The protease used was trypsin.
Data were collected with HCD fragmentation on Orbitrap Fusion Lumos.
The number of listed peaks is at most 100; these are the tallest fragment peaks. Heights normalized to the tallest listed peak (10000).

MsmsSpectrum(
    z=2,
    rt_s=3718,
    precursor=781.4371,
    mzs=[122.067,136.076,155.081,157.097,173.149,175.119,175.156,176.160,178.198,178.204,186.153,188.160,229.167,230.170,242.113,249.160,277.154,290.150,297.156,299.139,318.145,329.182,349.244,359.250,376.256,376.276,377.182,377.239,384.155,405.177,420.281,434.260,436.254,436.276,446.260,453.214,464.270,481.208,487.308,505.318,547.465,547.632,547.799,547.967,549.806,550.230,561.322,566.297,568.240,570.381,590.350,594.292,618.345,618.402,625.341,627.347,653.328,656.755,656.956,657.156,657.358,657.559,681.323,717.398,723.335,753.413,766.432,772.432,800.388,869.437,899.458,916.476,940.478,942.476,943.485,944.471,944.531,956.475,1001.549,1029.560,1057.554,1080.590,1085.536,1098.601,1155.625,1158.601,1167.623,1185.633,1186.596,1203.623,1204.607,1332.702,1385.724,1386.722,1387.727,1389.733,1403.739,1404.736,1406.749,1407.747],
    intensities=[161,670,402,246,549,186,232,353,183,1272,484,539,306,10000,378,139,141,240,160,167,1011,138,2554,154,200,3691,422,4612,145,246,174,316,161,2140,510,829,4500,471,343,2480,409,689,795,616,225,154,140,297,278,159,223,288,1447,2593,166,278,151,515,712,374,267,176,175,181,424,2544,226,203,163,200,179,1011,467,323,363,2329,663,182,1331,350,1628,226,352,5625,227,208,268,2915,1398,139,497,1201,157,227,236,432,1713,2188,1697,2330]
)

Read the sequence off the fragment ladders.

The precursor at m/z 781.4371 with charge 2+ has a neutral mass of 1560.860 Da.

Take water plus a proton (19.018) as the start and read the y series from the C-terminus:
y1 376.276: +357.258 = K(+229.16)
y2 505.318: +129.042 = E
y3 618.402: +113.084 = L/I
y5 944.531: +326.129 = tentatively Y + Y
y6 1001.549: +57.018 = G
y7 1098.601: +97.052 = P
y8 1185.633: +87.032 = S
Going from the last y ion to the whole peptide (MH+): 376.23 = F with the terminal +229.16

Series: b; read from: N-terminus; start: a proton (1.007):
b1 377.239: +376.232 = F with the terminal +229.16
b2 464.270: +87.031 = S
b3 561.322: +97.052 = P
b4 618.345: +57.023 = G
b6 944.471: +326.126 = tentatively Y + Y
b7 1057.554: +113.083 = L/I
b8 1186.596: +129.042 = E
The last b ion falls 357.26 short of MH+ minus water, which corresponds to K(+229.16)

Result: (+229.16)-FSPG<326.126>LEK(+229.16), incomplete where a mass is shown. L stands for leucine or isoleucine, which have the same mass.

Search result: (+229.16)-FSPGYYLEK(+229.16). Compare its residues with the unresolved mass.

326.126: YY, 326.127 by calculation
The whole peptide comes to 1560.859 Da, against 1560.860 measured.

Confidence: secure, 99%
Labelled peaks:
- Y immonium, 136.076
- internal-PG, 155.081
- tag ion, 230.170
- internal-SPG, 242.113
- internal-YL-CO, 249.160
- internal-YL, 277.154
- internal-PGY, 318.145
- a(1), 349.244
- y(1)-NH3, 359.250
- y(1), 376.276
- b(1), 377.239
- internal-GYY, 384.155
- internal-SPGY, 405.177
- a(2), 436.276
- b(2)-H2O, 446.260
- b(2), 464.270
- internal-PGYY, 481.208
- y(2)-H2O, 487.308
- y(2), 505.318
- y(7)++, 549.806
- b(3), 561.322
- a(4), 590.350
- internal-PGYYL, 594.292
- b(4), 618.345
- y(3), 618.402
- internal-PGYYLE, 723.335
- prec-H2O++, 772.432
- a(6), 916.476
- b(6), 944.471
- y(5), 944.531
- y(6), 1001.549
- a(7), 1029.560
- b(7), 1057.554
- y(7)-H2O, 1080.590
- y(7), 1098.601
- a(8), 1158.601
- y(8)-H2O, 1167.623
- y(8), 1185.633
- b(8), 1186.596